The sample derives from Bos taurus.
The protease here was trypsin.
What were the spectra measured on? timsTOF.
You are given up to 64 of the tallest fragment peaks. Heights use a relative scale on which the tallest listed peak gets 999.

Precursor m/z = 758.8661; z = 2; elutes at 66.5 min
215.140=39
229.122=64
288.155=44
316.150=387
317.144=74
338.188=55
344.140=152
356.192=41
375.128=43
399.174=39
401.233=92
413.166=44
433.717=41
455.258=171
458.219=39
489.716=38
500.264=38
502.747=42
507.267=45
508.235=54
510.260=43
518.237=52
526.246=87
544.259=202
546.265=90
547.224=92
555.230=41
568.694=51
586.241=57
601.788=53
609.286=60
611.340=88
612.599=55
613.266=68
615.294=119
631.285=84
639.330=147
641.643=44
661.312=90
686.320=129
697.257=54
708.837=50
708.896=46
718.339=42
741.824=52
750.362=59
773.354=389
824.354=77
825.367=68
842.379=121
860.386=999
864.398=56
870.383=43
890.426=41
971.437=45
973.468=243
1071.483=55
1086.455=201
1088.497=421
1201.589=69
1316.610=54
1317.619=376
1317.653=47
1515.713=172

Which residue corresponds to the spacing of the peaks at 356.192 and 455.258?
The distance between the peaks is 99.066, which fits the residue mass of valine (V), 99.068.

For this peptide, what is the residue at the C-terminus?
Leucine or isoleucine [L/I].

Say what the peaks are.
y3 +HSI 356.19
y4 +V 455.26
y5 +C[Carbamidomethyl] 615.29
y6 +A 686.32
y7 +S 773.35
y8 +S 860.39
y9 +L 973.47
y10 +D 1088.50
y11 +L 1201.59
y12 +D 1316.61
b3 +TVD 316.15
b5 +LD 544.26
y3-H2O 338.19
y8-H2O 842.38
b5-H2O 526.25
b6-H2O 639.33
a3 288.16
precursor-NH3++ 750.36
DLD internal 344.14

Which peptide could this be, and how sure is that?
TVDLDLSSAC[Carbamidomethyl]VHSI - almost certain

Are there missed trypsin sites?
There are none.